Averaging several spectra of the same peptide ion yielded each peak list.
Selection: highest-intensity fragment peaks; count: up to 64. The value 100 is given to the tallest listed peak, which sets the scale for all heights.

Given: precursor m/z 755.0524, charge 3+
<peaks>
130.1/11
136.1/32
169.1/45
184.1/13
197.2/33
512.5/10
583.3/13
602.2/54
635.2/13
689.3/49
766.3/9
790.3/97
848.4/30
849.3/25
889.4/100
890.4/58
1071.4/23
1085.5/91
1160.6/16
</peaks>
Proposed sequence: NNTLHQGTPNTPVVTSGVVGDR
Confidence: tentative
Other possibilities: none found
Assignments:
| m/z | ion |
|---|---|
| 602.2 | y6 |
| 689.3 | y7 |
| 790.3 | y8 |
| 889.4 | y9 |
| 1085.5 | y11 |
| 848.4 | b8-H2O |
| 1160.6 | b11-H2O |
| 890.4 | y9 isotope |

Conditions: Derived from Zea mays. Fragmentation = HCD. MS2 resolution: low (0.5 m/z tolerance).